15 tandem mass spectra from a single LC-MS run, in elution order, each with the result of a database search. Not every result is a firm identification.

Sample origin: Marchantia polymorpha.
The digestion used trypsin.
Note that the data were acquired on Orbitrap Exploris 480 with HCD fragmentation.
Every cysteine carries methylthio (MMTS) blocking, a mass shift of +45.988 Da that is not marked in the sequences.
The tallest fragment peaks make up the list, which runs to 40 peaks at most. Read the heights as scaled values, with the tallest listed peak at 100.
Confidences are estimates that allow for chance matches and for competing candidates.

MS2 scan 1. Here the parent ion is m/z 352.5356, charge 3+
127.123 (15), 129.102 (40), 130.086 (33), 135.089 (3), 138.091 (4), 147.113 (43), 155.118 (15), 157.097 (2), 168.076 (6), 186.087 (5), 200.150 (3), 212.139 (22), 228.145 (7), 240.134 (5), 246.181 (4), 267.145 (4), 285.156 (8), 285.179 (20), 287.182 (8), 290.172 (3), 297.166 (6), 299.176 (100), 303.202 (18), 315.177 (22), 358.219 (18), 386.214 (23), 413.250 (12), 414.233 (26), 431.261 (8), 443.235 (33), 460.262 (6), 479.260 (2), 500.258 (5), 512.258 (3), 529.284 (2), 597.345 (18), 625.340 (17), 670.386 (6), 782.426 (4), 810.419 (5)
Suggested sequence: RASAGS(-18.01)LQGVK
Probability correct: 0.90
Chemical formula: C44H78N16O14; Calculated mass: 1054.5883 Da; Precursor error: -3.2 ppm; Bond coverage: 9 of 10
Ions assigned: 147.113 [y1] | 246.181 [y2] | 303.202 [y3] | 431.261 [y4] | 670.386 [y7] | 228.145 [b2] | 315.177 [b3] | 386.214 [b4] | 443.235 [b5] | 512.258 [b6] | 625.340 [b7] | 810.419 [b9] | 129.102 [y1-H2O] | 130.086 [y1-NH3] | 413.250 [y4-H2O] | 414.233 [y4-NH3] | 297.166 [b3-H2O] | 200.150 [a2] | 287.182 [a3] | 358.219 [a4] | 597.345 [a7] | 782.426 [a9] | 157.097 [internal-GV] | 186.087 [internal-QG] | 240.134 [internal-GS(-18.01)L] | 285.156 [internal-QGV]

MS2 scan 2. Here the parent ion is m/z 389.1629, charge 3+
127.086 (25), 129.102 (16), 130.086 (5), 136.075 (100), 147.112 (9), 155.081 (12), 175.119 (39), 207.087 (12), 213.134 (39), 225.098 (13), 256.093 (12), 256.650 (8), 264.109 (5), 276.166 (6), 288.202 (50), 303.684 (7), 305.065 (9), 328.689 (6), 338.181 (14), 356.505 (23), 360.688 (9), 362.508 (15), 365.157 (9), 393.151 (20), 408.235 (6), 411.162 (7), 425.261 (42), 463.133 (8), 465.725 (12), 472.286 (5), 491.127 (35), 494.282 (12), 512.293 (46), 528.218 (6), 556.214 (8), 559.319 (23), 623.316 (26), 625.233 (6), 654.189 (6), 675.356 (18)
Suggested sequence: HS(+79.97)GEYSHLR
Probability correct: 0.95
Chemical formula: C46H69N16O18P; Calculated mass: 1164.4713 Da; Precursor error: -3.8 ppm; Bond coverage: 6 of 8
Ions assigned: 175.119 [y1] | 288.202 [y2] | 425.261 [y3] | 213.134 [y3(2+)] | 512.293 [y4] | 256.650 [y4(2+)] | 675.356 [y5] | 338.181 [y5(2+)] | 305.065 [b2] | 491.127 [b4] | 654.189 [b5] | 408.235 [y3-NH3] | 494.282 [y4-H2O] | 465.725 [y8-H3PO4(2+)] | 207.087 [b2-H3PO4] | 264.109 [b3-H3PO4] | 393.151 [b4-H3PO4] | 556.214 [b5-H3PO4] | 463.133 [a4] | 356.505 [prec-H3PO4(3+)] | 225.098 [internal-SH] | 136.075 [Y immonium]

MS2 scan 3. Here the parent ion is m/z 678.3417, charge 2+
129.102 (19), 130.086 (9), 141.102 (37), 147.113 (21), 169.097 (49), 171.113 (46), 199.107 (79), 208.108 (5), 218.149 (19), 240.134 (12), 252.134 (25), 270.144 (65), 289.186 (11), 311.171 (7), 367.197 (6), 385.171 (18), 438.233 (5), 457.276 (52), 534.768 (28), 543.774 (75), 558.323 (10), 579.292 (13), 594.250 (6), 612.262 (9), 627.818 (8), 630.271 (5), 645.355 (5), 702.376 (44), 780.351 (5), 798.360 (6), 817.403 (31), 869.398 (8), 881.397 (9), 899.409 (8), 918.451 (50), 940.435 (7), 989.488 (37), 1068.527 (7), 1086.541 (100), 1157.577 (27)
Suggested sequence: TPAPATN(+0.98)GSTPAAAK
Probability correct: 0.99
Chemical formula: C57H94N16O22; Calculated mass: 1354.6729 Da; Precursor error: -3.0 ppm; Bond coverage: 13 of 14
Ions assigned: 147.113 [y1] | 218.149 [y2] | 289.186 [y3] | 457.276 [y5] | 558.323 [y6] | 645.355 [y7] | 702.376 [y8] | 817.403 [y9] | 918.451 [y10] | 989.488 [y11] | 1086.541 [y12] | 543.774 [y12(2+)] | 1157.577 [y13] | 579.292 [y13(2+)] | 627.818 [y14(2+)] | 199.107 [b2] | 270.144 [b3] | 367.197 [b4] | 438.233 [b5] | 798.360 [b9] | 899.409 [b10] | 129.102 [y1-H2O] | 130.086 [y1-NH3] | 1068.527 [y12-H2O] | 534.768 [y12-H2O(2+)] | 252.134 [b3-H2O] | 780.351 [b9-H2O] | 881.397 [b10-H2O] | 171.113 [a2] | 141.102 [internal-PA-CO] | 169.097 [internal-PA] | 240.134 [internal-APA] | 311.171 [internal-PAAA] | 385.171 [internal-PATN(+0.98)]

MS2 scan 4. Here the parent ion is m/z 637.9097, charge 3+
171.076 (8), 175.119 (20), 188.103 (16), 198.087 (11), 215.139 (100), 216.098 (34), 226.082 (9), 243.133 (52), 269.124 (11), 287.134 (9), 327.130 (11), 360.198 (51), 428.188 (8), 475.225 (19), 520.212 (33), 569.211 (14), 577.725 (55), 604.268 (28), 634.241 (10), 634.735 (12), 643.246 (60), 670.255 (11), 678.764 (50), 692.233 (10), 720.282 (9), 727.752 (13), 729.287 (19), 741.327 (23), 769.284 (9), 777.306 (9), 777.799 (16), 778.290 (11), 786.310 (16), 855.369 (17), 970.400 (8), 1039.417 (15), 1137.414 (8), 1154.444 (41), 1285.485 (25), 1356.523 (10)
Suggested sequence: LENTAMDS(+79.97)DNHEDGQR
Probability correct: 0.99
Chemical formula: C70H111N24O35PS; Calculated mass: 1910.7102 Da; Precursor error: -1.5 ppm; Bond coverage: 10 of 15
Ions assigned: 175.119 [y1] | 360.198 [y3] | 475.225 [y4] | 604.268 [y5] | 741.327 [y6] | 855.369 [y7] | 428.188 [y7(2+)] | 970.400 [y8] | 692.233 [y11(2+)] | 727.752 [y12(2+)] | 243.133 [b2] | 1039.417 [y9-H3PO4] | 520.212 [y9-H3PO4(2+)] | 1154.444 [y10-H3PO4] | 577.725 [y10-H3PO4(2+)] | 1285.485 [y11-H3PO4] | 643.246 [y11-H3PO4(2+)] | 1356.523 [y12-H3PO4] | 678.764 [y12-H3PO4(2+)] | 729.287 [y13-H3PO4(2+)] | 786.310 [y14-H3PO4(2+)] | 215.139 [a2] | 188.103 [internal-NT-CO] | 198.087 [internal-NT-H2O] | 216.098 [internal-NT] | 269.124 [internal-NTA-H2O] | 287.134 [internal-NTA]

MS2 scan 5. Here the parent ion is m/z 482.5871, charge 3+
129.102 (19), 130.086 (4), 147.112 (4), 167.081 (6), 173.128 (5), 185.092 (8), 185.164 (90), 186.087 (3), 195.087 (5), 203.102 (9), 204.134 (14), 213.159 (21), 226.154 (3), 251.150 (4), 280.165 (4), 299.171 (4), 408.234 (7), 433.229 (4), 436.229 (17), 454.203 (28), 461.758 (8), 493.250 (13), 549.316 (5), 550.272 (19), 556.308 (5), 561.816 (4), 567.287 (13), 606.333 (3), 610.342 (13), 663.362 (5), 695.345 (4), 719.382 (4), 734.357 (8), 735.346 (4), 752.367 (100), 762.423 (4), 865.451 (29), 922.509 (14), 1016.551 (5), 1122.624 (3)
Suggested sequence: KPSLPARPS(+79.97)LDGK
Probability correct: 0.85
Chemical formula: C60H105N18O21P; Calculated mass: 1444.7439 Da; Precursor error: -3.1 ppm; Bond coverage: 4 of 12; Protein's organism: Marchantia polymorpha
Ions assigned: 147.112 [y1] | 204.134 [y2] | 567.287 [y10(2+)] | 226.154 [b2] | 129.102 [y1-H2O] | 130.086 [y1-NH3] | 922.509 [y9-H3PO4] | 461.758 [y9-H3PO4(2+)] | 1122.624 [y11-H3PO4] | 561.816 [y11-H3PO4(2+)] | 610.342 [y12-H3PO4(2+)]

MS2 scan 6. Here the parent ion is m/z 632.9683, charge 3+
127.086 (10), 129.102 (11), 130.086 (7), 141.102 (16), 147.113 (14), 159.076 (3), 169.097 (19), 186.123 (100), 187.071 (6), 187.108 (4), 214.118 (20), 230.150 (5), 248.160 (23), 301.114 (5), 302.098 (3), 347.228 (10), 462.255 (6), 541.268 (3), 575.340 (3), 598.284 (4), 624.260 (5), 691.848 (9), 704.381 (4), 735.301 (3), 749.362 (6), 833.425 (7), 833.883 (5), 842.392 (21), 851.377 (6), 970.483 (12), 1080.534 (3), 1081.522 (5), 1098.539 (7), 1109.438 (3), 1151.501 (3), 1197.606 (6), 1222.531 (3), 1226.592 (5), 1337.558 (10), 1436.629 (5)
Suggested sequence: NVGEN(+0.98)GQVQHEEIDVTK
Probability correct: 0.98
Chemical formula: C78H125N23O32; Calculated mass: 1895.8861 Da; Precursor error: -1.6 ppm; Bond coverage: 13 of 16; Protein's organism: Marchantia polymorpha
Ions assigned: 147.113 [y1] | 248.160 [y2] | 347.228 [y3] | 462.255 [y4] | 575.340 [y5] | 704.381 [y6] | 833.425 [y7] | 970.483 [y8] | 1098.539 [y9] | 1197.606 [y10] | 691.848 [y12(2+)] | 749.362 [y13(2+)] | 842.392 [y15(2+)] | 214.118 [b2] | 129.102 [y1-H2O] | 130.086 [y1-NH3] | 230.150 [y2-H2O] | 1080.534 [y9-H2O] | 1081.522 [y9-NH3] | 833.883 [y15-NH3(2+)] | 186.123 [a2] | 159.076 [internal-GE-CO] | 187.071 [internal-GE] | 301.114 [internal-N(+0.98)GQ] | 302.098 [internal-GEN(+0.98)]

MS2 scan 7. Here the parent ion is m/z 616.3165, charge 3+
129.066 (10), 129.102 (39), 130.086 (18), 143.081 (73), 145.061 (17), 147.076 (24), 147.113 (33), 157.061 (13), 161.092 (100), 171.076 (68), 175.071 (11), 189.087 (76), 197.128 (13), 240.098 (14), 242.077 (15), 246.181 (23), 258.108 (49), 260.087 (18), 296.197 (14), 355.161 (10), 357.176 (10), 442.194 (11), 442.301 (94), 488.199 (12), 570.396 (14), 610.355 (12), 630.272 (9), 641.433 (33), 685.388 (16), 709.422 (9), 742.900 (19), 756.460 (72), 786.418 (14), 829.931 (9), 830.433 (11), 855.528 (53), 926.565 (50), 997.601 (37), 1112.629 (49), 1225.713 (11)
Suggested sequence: STSSN(+0.98)GSLDAAVDAKPVVK
Probability correct: 0.99
Chemical formula: C77H131N21O31; Calculated mass: 1845.9320 Da; Precursor error: -2.3 ppm; Bond coverage: 15 of 18
Ions assigned: 147.113 [y1] | 246.181 [y2] | 442.301 [y4] | 570.396 [y5] | 641.433 [y6] | 756.460 [y7] | 855.528 [y8] | 926.565 [y9] | 997.601 [y10] | 1112.629 [y11] | 1225.713 [y12] | 685.388 [y14(2+)] | 742.900 [y15(2+)] | 786.418 [y16(2+)] | 829.931 [y17(2+)] | 189.087 [b2] | 129.102 [y1-H2O] | 130.086 [y1-NH3] | 171.076 [b2-H2O] | 258.108 [b3-H2O] | 161.092 [a2] | 143.081 [internal-AA] | 145.061 [internal-GS] | 147.076 [internal-SS-CO] | 157.061 [internal-SS-H2O] | 175.071 [internal-SS] | 197.128 [internal-PV] | 242.077 [internal-SN(+0.98)G-H2O] | 260.087 [internal-SN(+0.98)G] | 296.197 [internal-PVV] | 357.176 [internal-DAAV] | 830.433 [y17(2+) isotope]

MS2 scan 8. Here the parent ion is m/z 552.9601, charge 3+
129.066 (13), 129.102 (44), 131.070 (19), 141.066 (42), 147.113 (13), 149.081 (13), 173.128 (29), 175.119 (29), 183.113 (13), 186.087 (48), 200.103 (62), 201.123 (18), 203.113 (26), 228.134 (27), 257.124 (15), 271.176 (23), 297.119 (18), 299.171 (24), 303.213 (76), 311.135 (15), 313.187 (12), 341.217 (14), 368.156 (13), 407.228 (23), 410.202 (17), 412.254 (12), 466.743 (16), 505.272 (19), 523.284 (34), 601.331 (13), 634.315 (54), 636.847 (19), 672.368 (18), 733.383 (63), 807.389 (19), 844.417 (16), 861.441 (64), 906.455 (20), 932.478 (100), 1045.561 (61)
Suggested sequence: GGAQAAGVLAQVESDKR
Probability correct: 0.99
Chemical formula: C68H117N23O25; Calculated mass: 1655.8591 Da; Precursor error: -0.4 ppm; Bond coverage: 12 of 16; Termini: one end was not made by the enzyme
Ions assigned: 175.119 [y1] | 303.213 [y2] | 505.272 [y4] | 634.315 [y5] | 733.383 [y6] | 861.441 [y7] | 932.478 [y8] | 466.743 [y8(2+)] | 1045.561 [y9] | 523.284 [y9(2+)] | 601.331 [y11(2+)] | 636.847 [y12(2+)] | 672.368 [y13(2+)] | 186.087 [b3] | 844.417 [y7-NH3] | 297.119 [b4-NH3] | 368.156 [b5-NH3] | 129.066 [internal-GA] | 200.103 [internal-AQ] | 228.134 [internal-QV] | 257.124 [internal-GAQ] | 299.171 [internal-AQV] | 313.187 [internal-LAQ] | 341.217 [internal-AGVL] | 412.254 [internal-VLAQ]

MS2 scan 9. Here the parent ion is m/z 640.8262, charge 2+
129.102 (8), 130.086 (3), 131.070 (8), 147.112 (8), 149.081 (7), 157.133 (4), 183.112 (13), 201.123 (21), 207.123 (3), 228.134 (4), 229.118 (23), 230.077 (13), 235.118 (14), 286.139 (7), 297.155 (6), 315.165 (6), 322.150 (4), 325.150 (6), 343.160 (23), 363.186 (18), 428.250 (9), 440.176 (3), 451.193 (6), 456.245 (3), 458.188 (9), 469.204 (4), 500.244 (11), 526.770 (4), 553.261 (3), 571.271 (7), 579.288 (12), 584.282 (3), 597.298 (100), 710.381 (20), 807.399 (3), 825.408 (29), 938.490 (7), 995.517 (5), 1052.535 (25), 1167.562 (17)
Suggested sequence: LDGGLDIPHSEK
Probability correct: 0.99
Chemical formula: C55H89N15O20; Calculated mass: 1279.6408 Da; Precursor error: -2.3 ppm; Bond coverage: 10 of 11; Termini: one end was not made by the enzyme
Ions assigned: 147.112 [y1] | 363.186 [y3] | 500.244 [y4] | 597.298 [y5] | 710.381 [y6] | 825.408 [y7] | 938.490 [y8] | 995.517 [y9] | 1052.535 [y10] | 526.770 [y10(2+)] | 1167.562 [y11] | 584.282 [y11(2+)] | 229.118 [b2] | 286.139 [b3] | 343.160 [b4] | 456.245 [b5] | 571.271 [b6] | 129.102 [y1-H2O] | 130.086 [y1-NH3] | 579.288 [y5-H2O] | 807.399 [y7-H2O] | 325.150 [b4-H2O] | 553.261 [b6-H2O] | 201.123 [a2] | 315.165 [a4] | 428.250 [a5] | 207.123 [internal-PH-CO] | 228.134 [internal-GGL] | 230.077 [internal-DGG] | 235.118 [internal-PH] | 322.150 [internal-PHS] | 451.193 [internal-PHSE]

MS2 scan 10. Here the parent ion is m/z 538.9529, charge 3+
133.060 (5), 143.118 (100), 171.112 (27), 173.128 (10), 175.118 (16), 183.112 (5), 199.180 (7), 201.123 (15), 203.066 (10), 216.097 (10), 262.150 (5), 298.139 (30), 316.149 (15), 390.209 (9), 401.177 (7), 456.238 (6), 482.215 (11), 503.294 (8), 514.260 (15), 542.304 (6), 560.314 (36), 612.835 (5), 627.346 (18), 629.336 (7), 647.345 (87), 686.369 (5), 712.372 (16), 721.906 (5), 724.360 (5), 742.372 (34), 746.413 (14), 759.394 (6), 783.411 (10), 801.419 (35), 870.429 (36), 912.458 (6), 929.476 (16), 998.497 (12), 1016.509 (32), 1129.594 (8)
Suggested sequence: AVDSLLSQAT(-18.01)SGTVQR
Probability correct: 0.85
Chemical formula: C67H115N21O25; Calculated mass: 1613.8373 Da; Precursor error: -0.3 ppm; Bond coverage: 9 of 15; Protein's organism: Marchantia polymorpha
Ions assigned: 175.118 [y1] | 503.294 [y4] | 560.314 [y5] | 647.345 [y6] | 801.419 [y8] | 929.476 [y9] | 1016.509 [y10] | 1129.594 [y11] | 171.112 [b2] | 686.369 [b7] | 542.304 [y5-H2O] | 629.336 [y6-H2O] | 712.372 [y7-H2O] | 783.411 [y8-H2O] | 912.458 [y9-NH3] | 456.238 [y9-H2O(2+)] | 998.497 [y10-H2O] | 612.835 [y12-H2O(2+)] | 143.118 [a2] | 173.128 [internal-SL-CO] | 183.112 [internal-SL-H2O] | 201.123 [internal-SL] | 203.066 [internal-DS] | 216.097 [internal-SQ] | 298.139 [internal-DSL-H2O] | 316.149 [internal-DSL]

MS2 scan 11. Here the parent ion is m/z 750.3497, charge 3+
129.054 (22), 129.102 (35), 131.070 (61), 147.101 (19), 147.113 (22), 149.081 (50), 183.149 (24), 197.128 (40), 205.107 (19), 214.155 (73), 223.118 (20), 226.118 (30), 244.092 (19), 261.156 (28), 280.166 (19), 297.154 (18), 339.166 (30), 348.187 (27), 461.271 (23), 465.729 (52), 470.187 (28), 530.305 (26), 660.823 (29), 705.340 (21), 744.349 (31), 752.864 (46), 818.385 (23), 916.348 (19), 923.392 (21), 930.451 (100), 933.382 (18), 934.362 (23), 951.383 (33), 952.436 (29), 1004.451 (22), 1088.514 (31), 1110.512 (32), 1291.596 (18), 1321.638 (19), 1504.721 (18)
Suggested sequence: none found

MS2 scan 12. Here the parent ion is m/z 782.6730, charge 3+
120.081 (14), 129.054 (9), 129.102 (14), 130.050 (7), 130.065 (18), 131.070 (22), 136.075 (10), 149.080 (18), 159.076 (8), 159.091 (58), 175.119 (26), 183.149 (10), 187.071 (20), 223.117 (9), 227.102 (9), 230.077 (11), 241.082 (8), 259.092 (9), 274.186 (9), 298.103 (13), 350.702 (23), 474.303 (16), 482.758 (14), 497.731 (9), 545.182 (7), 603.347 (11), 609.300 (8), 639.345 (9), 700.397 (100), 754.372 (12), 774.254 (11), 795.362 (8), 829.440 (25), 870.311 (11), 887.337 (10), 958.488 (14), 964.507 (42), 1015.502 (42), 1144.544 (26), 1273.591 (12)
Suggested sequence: NDDQDADLWEEGEEPETVVR
Probability correct: 0.99
Chemical formula: C97H144N26O42; Calculated mass: 2344.9931 Da; Precursor error: +1.7 ppm; Bond coverage: 13 of 19; Protein's organism: Marchantia polymorpha; Termini: one end was not made by the enzyme
Ions assigned: 175.119 [y1] | 274.186 [y2] | 474.303 [y4] | 603.347 [y5] | 700.397 [y6] | 350.702 [y6(2+)] | 829.440 [y7] | 958.488 [y8] | 1015.502 [y9] | 1144.544 [y10] | 1273.591 [y11] | 230.077 [b2] | 774.254 [b7] | 887.337 [b8] | 870.311 [b8-NH3] | 159.076 [internal-DA-CO] | 187.071 [internal-DA] | 227.102 [internal-EP] | 241.082 [internal-EE-H2O] | 259.092 [internal-EE] | 159.091 [W immonium]

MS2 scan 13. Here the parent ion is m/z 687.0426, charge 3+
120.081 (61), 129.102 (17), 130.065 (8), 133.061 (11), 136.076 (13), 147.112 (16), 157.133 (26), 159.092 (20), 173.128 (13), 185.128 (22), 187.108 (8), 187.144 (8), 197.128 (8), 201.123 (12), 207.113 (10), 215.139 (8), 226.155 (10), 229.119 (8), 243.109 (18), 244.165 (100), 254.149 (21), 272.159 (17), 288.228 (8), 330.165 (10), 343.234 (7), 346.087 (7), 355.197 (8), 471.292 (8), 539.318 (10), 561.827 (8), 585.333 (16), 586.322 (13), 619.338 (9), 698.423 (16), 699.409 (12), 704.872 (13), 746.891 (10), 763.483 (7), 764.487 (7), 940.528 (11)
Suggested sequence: LASLATIDVSFNQLNGAVPK via the M+1 peak
Probability correct: 0.80
Alternatives: LASLATIDVSFNQLN(+0.98)GAVPK, probability 0.05
Ions assigned (top candidate): 147.112 [y1] | 244.165 [y2] | 343.234 [y3] | 471.292 [y5] | 585.333 [y6] | 698.423 [y7] | 940.528 [y9] | 185.128 [b2] | 272.159 [b3] | 129.102 [y1-H2O] | 226.155 [y2-H2O] | 254.149 [b3-H2O] | 539.318 [b6-H2O] | 157.133 [a2] | 173.128 [internal-SL-CO] | 187.108 [internal-VS] | 187.144 [internal-TI-CO] | 197.128 [internal-VP] | 201.123 [internal-SL] | 215.139 [internal-TI] | 229.119 [internal-ID] | 243.109 [internal-NQ] | 330.165 [internal-TID] | 120.081 [F immonium]

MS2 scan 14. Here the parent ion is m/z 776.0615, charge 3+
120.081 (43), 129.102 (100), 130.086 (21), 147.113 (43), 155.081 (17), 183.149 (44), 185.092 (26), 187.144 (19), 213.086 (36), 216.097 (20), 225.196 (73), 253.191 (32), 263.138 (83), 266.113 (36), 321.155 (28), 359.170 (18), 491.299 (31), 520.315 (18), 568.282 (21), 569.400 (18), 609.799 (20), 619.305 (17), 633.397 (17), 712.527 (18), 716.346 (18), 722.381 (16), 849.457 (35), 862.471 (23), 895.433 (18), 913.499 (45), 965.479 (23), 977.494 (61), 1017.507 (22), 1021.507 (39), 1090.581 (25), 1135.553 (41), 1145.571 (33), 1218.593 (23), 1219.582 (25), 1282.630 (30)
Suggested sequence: EHLSALADQLGPSLVDMELSAK via the M+2 peak
Probability correct: 0.25
Ions assigned: 147.113 [y1] | 722.381 [b7] | 965.479 [b9] | 1135.553 [b11] | 568.282 [b11(2+)] | 129.102 [y1-H2O] | 130.086 [y1-NH3]

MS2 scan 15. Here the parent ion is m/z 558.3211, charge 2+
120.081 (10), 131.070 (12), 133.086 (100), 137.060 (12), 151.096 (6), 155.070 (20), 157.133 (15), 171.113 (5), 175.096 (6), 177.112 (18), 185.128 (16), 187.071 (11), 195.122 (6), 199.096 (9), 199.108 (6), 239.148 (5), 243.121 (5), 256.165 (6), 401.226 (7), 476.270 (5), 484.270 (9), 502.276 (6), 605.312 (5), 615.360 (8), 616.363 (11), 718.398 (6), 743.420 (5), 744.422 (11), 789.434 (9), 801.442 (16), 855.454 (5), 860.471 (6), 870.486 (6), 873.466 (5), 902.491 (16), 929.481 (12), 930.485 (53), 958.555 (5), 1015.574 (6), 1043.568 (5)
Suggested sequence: LAAAAIESLEK
Probability correct: 0.85
Chemical formula: C49H86N12O17; Calculated mass: 1114.6234 Da; Precursor error: +3.8 ppm; Bond coverage: 6 of 10; Termini: one end was not made by the enzyme
Ions assigned: 476.270 [y4] | 605.312 [y5] | 718.398 [y6] | 789.434 [y7] | 860.471 [y8] | 185.128 [b2] | 256.165 [b3] | 157.133 [a2]